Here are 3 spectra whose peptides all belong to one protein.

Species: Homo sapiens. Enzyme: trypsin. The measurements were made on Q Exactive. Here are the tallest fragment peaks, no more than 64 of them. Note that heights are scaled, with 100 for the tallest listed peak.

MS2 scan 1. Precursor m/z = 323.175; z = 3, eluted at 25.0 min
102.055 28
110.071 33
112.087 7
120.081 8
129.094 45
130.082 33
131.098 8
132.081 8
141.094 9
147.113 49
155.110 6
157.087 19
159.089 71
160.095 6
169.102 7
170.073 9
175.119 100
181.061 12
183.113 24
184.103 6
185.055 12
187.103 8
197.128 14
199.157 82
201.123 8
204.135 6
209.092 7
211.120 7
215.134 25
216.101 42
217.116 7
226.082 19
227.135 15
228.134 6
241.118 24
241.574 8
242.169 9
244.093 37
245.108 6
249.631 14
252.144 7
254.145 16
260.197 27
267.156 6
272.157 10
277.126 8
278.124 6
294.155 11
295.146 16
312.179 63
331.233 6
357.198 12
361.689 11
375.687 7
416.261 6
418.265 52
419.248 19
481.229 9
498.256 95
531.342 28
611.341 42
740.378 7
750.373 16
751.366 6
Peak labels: 175.119 is y1 | 498.256 is y3 | 159.089 is imm W | 312.179 is y2 | 611.341 is y4 | 110.071 is imm H | 102.055 is imm E | 241.118 is y3-NH3^2 | 249.631 is y3^2 | 361.689 is y5-H2O^2 | 481.229 is y3-NH3 | 112.087 is imm R-NH3 | 740.378 is y5 | 160.095 is imm W isotope | 228.134 is b2
Putative IDs:
1) LNEIWHR - 99%

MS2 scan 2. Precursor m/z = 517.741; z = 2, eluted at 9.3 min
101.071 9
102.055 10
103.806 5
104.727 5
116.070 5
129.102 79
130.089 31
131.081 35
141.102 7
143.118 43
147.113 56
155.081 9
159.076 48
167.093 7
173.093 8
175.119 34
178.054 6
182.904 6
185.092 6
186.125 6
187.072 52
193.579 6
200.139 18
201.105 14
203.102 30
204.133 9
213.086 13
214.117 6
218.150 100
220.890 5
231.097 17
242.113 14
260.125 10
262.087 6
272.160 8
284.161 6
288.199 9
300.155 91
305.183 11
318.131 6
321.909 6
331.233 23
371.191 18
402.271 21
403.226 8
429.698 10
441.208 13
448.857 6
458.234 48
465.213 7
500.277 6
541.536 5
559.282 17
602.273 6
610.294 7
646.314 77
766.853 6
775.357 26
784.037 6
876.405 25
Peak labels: 646.314 is y6 | 159.076 is b2 | 458.234 is y4 | 131.081 is a2 | 175.119 is y1 | 775.357 is y7 | 876.405 is y8 | 559.282 is y5 | 242.113 is b3-H2O | 441.208 is y4-NH3 | 429.698 is y8-H2O^2 | 260.125 is b3 | 102.055 is imm E | 318.131 is int(TES)
Putative IDs:
1) SATESTPGER - 99%

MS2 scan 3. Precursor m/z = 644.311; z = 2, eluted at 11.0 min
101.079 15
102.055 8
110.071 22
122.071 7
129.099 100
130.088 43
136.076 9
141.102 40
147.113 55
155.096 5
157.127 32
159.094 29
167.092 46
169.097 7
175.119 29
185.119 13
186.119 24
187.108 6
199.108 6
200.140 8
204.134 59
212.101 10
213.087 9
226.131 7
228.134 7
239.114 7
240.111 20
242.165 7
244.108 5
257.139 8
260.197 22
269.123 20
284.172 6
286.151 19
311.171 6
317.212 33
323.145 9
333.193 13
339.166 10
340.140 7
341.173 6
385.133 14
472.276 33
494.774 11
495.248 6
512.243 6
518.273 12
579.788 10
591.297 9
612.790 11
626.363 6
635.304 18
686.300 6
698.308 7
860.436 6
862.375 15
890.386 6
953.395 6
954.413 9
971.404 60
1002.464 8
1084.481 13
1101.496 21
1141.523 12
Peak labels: 971.404 is b9 | 204.134 is y2 | 147.113 is y1 | 130.088 is y1-NH3 | 317.212 is y3 | 269.123 is b2-NH3 | 286.151 is b2 | 635.304 is precursor-H2O^2 | 1084.481 is b10 | 1141.523 is b11 | 579.788 is y11^2 | 102.055 is a1 | 1002.464 is y10 | 698.308 is b6 | 512.243 is b4 | 953.395 is b9-H2O | 187.108 is y2-NH3
Putative IDs:
1) ERPEGETGDLGK - 99%

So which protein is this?
Chromodomain-helicase-DNA-binding protein 3 (CHD3, Q12873).